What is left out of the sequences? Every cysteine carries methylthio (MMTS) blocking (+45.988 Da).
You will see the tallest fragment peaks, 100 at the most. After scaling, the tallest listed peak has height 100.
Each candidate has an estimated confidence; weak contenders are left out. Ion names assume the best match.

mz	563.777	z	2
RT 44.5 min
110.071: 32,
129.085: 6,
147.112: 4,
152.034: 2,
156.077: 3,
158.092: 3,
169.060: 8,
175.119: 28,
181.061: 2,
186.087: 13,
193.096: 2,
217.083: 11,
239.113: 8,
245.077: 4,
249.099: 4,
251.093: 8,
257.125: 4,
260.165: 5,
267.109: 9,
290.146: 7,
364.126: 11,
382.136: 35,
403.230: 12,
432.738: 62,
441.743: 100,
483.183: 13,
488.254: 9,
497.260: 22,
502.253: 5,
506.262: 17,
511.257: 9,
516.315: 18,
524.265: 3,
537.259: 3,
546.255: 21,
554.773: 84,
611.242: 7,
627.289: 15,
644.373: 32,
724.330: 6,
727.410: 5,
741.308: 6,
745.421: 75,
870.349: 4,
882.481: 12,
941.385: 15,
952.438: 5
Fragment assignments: 110.07 imm(H), 158.09 y1-NH3, 175.12 y1, 217.08 a2, 239.11 int(HT), 245.08 b2, 249.10 int(EH-H2O), 267.11 int(EH), 290.15 y2, 364.13 b3-H2O, 382.14 b3, 403.23 y3, 432.74 y7-H2O++, 441.74 y7++, 483.18 b4, 497.26 y8-H2O++, 506.26 y8++, 516.32 y4, 554.77 prec-H2O++, 611.24 b5, 644.37 y5, 724.33 b6, 727.41 y6-H2O, 745.42 y6, 882.48 y7, 952.44 b8
ID: DEHTQLLDR
ID confidence: very strong, 99%
Chemical formula: C46H75N15O18 | Theoretical neutral mass: 1125.5415 Da | Cleavages seen: 8 of 8 | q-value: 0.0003 | Source protein: KASH domain-containing protein (HPBE_LOCUS4197, A0A3P8AH06) | Location: 1076-1084 | Protein's organism: Heligmosomoides polygyrus | Order not shown by the fragments: none
Likely also present: GQAENPYCAK (2+), giving 147.11 y1, 186.09 b2, 257.13 b3, 741.31 y6, 870.35 y7, 941.39 y8

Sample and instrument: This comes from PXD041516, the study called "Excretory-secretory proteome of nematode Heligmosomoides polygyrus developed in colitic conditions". The biological source of the sample is Heligmosomoides polygyrus bakeri. The peptides result from digestion with trypsin. The spectra were recorded on LTQ Orbitrap Elite.